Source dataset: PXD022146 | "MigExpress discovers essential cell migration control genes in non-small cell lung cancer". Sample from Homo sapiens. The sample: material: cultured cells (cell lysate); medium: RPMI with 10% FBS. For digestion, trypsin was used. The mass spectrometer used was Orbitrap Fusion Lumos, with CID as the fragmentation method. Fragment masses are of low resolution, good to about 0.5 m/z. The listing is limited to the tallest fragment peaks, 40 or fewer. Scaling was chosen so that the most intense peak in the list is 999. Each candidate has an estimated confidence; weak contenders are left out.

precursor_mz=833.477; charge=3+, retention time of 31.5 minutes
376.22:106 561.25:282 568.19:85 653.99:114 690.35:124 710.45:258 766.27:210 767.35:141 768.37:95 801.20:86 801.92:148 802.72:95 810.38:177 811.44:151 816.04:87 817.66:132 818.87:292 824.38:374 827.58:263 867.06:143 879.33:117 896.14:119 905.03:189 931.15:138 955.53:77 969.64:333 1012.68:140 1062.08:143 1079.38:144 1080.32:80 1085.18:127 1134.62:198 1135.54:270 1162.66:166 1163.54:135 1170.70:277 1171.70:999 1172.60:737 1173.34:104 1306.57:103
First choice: [TMT6plex]-TGSYGALAEITASK[TMT6plex]EGQK[TMT6plex]
Estimated confidence: confident
Modifications: a TMT 6/10/11-plex tag on the N-terminus, a TMT 6/10/11-plex tag on K14 and a TMT 6/10/11-plex tag on K18; Molecular formula: C101[13C]12H187N24[15N]3O35; Theoretical neutral mass: 2497.3997 Da; Share of listed intensity explained: 42%; Cleavages seen: 10 of 17; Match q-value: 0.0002; Organism: Homo sapiens; Order not fixed by the main ion series: T1-S3, G5-A6, A8-E9, T11-A12, S13-K14, G16-Q17
Fragment ions:
376.22 y1+
561.25 y3+
653.99 y8++
690.35 y4+
710.45 y9++
766.27 b6+
810.38 y11++
827.58 prec-H2O+++
867.06 y12++
879.33 b7+
896.14 b14-H2O++
905.03 b14++
931.15 y14++
969.64 b15++
1012.68 y15++
1062.08 b17++
1079.38 b9+
1080.32 b9+ M+1
1134.62 y6+
1306.57 y8+